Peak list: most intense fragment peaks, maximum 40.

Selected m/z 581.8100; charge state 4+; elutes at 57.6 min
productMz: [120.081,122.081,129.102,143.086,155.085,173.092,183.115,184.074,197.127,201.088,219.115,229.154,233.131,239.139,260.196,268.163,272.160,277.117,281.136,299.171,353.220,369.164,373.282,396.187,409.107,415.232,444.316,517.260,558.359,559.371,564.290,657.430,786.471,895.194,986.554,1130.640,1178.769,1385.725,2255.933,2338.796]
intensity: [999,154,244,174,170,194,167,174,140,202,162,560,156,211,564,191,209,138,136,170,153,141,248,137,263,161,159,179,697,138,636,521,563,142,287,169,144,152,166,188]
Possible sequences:
1. SKDQFEFALTAVAEEVNAILK isolated at M+1: probable, 90%
PTMs: none; Theoretical neutral mass: 2322.2107 Da; Explained intensity: 45%; Bonds covered: 7 of 20; Protein: Receptor-type tyrosine-protein phosphatase-like N (PTPRN, Q16849); Location: 955-975; Measured neutral mass: 2323.211 Da (M+1 peak); Order not shown by the fragments: S1-V12, A13-E14, L20-K21
Annotation: 260.196 (y2), 373.282 (y3), 444.316 (y4), 558.359 (y5), 657.430 (y6), 786.471 (y7), 986.554 (y9), 129.102 (y1-H2O), 272.160 (TAV internal), 299.171 (NAI internal), 120.081 (F immonium)

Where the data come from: The biological source of the sample is Homo sapiens. Protein cleavage by trypsin. Ion dissociation was performed by HCD.